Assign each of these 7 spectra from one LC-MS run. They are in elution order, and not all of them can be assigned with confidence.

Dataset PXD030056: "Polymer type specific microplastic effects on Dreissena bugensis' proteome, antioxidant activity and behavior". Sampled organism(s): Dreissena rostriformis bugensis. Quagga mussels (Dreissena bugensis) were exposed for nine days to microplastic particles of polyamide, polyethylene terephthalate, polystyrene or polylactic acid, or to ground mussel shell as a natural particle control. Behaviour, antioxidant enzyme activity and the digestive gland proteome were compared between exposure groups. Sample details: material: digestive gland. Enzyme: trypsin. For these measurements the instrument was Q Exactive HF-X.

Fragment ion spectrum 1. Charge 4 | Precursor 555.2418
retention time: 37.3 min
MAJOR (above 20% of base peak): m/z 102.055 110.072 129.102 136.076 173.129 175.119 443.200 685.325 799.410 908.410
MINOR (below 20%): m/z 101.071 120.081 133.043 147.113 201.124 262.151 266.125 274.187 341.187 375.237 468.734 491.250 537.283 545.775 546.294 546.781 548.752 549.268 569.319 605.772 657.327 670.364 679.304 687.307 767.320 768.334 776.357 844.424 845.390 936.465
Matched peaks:
ion	m/z
immonium E	102.06
immonium H	110.07
immonium C(cam)	133.04
immonium Y	136.08
IS-28 internal	173.13
y1	175.12
IS internal	201.12
y2	262.15
y3	375.24
b5	443.20
y8^2	468.73
y9^2	548.75
y5	569.32
y10^2	605.77
a7	657.33
y6	670.36
b7	685.33
y11^2	687.31
y12^2	767.32
y7	799.41
y8	936.47
Rank 1: RGGGDIEC[Carbamidomethyl]YNC[Carbamidomethyl]HETGHISR, probability 99%
Molecular formula: C88H136N32O32S2
Monoisotopic mass: 2216.9440 Da
Error: -2.7 ppm
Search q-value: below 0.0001
Observed mass: 2216.938 Da

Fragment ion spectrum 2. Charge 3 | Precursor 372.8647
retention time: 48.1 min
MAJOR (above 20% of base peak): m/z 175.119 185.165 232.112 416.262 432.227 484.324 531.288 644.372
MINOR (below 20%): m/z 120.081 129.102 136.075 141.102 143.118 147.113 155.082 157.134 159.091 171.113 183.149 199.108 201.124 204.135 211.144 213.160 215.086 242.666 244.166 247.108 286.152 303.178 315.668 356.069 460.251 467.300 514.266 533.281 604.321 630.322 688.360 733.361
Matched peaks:
ion	m/z
y1-18	129.10
y1	147.11
immonium W	159.09
y4	604.32
y5	733.36
Rank 1: QAALEWDRK, probability 75%
Observed mass: 1115.572 Da

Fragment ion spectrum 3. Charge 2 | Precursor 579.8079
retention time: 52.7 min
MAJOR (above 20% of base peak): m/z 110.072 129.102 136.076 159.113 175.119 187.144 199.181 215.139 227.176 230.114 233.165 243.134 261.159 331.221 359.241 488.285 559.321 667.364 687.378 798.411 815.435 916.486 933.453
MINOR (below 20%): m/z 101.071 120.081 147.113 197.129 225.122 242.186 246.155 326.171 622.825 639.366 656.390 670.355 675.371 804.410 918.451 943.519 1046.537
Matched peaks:
ion	m/z
immonium Q	101.07
y1	175.12
a2	215.14
b2-18	225.12
TQ internal	230.11
b2	243.13
y2	246.16
b3-18	326.17
y3	359.24
y4	488.29
y5	559.32
y6-17	670.36
y6	687.38
y7-17	798.41
y7	815.44
y8	916.49
Rank 1: ELTQQAELAR, probability 99%
Molecular formula: C48H83N15O18
Monoisotopic mass: 1157.6041 Da
Error: -2.4 ppm
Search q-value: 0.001
Observed mass: 1157.601 Da

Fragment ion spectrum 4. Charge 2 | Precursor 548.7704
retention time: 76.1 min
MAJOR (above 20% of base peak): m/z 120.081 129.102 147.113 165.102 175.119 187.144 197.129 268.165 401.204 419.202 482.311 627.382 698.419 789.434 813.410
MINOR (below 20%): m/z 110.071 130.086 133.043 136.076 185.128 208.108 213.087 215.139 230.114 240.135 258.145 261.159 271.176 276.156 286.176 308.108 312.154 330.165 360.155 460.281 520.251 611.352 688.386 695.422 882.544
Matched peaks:
ion	m/z
immonium F	120.08
y1-18	129.10
y1-17	130.09
immonium C(cam)	133.04
y1	147.11
y2-18	258.15
y2	276.16
b2	308.11
TDL-18 internal	312.15
TDL internal	330.17
TDLA internal	401.20
y4	460.28
y6	688.39
y7	789.43
Rank 1: FC[Carbamidomethyl]TDLAIEK, probability 99%
Molecular formula: C48H77N11O16S
Monoisotopic mass: 1095.5270 Da
Error: -0.7 ppm
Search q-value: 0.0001
Observed mass: 1095.526 Da

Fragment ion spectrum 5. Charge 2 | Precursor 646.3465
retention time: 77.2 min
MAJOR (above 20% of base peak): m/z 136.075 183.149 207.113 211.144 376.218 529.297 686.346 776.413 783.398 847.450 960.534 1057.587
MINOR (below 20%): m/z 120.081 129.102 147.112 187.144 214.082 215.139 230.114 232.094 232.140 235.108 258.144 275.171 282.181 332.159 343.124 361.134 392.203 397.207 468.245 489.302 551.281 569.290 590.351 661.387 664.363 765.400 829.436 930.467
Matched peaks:
ion	m/z
y1-18	129.10
immonium Y	136.08
y1	147.11
PL-28 internal	183.15
TL-28 internal	187.14
a2	207.11
PL internal	211.14
TL internal	215.14
TQ internal	230.11
b2	235.11
y2-17	258.14
y2	275.17
PLA internal	282.18
b3	332.16
y3	376.22
PLAD internal	397.21
PLADA internal	468.25
y4	489.30
y10^2	529.30
PLADAT internal	569.29
y5	590.35
y6	661.39
y7	776.41
y8-18	829.44
y8	847.45
y9	960.53
y10	1057.59
Rank 1: AYPLADATLTQK, probability 99%
Molecular formula: C58H94N14O19
Monoisotopic mass: 1290.6820 Da
Error: -2.7 ppm
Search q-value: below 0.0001
Observed mass: 1290.678 Da

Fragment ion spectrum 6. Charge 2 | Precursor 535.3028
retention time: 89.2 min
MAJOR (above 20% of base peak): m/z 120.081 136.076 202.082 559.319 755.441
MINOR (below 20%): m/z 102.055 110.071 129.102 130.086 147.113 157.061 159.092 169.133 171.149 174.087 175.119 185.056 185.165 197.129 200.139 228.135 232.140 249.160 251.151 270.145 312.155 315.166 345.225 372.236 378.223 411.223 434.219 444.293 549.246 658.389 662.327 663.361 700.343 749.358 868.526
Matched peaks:
ion	m/z
PV-28 internal	169.13
a2	174.09
y1	175.12
b2-17	185.06
PV internal	197.13
NL-28 internal	200.14
b2	202.08
NL internal	228.14
y2	232.14
PVD internal	312.16
b3	315.17
y3	345.23
y7^2	378.22
PVDV internal	411.22
y4	444.29
y5	559.32
y6	658.39
y7	755.44
y8	868.53
Rank 1: SNLPVDVLGR, probability 99%
Molecular formula: C46H80N14O15
Monoisotopic mass: 1068.5928 Da
Error: -1.6 ppm
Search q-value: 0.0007
Observed mass: 1068.591 Da

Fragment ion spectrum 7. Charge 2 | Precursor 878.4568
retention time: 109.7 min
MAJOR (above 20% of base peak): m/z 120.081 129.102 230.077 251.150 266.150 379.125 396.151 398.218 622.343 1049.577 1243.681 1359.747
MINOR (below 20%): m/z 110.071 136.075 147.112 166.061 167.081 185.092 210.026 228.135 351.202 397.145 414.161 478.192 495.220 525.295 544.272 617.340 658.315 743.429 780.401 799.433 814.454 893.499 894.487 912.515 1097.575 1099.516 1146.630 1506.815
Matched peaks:
ion	m/z
immonium H	110.07
immonium F	120.08
y1-18	129.10
immonium Y	136.08
y1	147.11
PS-18 internal	167.08
PS internal	185.09
b2	230.08
HL internal	251.15
y3	351.20
b4-18	396.15
b4	414.16
b5-18	495.22
y9^2	525.30
PPHLTA internal	617.34
y11^2	622.34
y7	799.43
y8	912.52
y9	1049.58
y10	1146.63
y11	1243.68
Rank 1: DNPSVPPHLTAYLGFK, probability 99%
Molecular formula: C82H122N20O23
Monoisotopic mass: 1754.8992 Da
Error: -0.1 ppm
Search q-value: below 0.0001
Observed mass: 1754.899 Da